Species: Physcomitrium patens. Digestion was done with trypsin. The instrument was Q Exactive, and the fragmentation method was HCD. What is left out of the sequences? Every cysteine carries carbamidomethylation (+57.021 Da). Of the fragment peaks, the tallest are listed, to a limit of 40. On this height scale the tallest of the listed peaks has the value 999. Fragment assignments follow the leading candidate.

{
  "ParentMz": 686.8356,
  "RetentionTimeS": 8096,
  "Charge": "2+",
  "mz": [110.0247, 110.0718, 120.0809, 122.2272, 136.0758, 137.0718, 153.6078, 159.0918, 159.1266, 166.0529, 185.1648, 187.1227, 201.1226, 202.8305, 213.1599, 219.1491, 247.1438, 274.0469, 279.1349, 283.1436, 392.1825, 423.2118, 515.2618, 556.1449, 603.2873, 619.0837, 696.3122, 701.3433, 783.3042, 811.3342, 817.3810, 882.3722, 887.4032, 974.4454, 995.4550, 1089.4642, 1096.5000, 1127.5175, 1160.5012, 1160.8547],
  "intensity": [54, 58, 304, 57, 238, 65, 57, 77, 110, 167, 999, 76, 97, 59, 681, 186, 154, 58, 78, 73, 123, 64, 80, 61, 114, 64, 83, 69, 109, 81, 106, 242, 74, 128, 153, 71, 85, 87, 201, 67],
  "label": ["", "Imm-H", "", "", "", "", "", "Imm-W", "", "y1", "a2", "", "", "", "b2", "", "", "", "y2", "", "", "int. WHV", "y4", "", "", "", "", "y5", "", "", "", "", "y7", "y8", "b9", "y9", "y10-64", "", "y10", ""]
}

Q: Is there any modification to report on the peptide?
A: Yes, report oxidation on M12.

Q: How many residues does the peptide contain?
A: Number of residues: 12.

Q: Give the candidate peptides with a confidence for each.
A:
1. VLADSGEWHVIM(ox) - 0.99

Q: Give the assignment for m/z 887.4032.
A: m/z 887.4032 is assigned as y7, that is, the last 7 residues (GEWHVIM), charge 1+.

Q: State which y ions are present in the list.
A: y1, y2, y4, y5, y7, y8, y9 and y10.

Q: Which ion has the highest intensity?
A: m/z 185.1648, ion a2, the first 2 residues (VL), charge 1+, minus CO.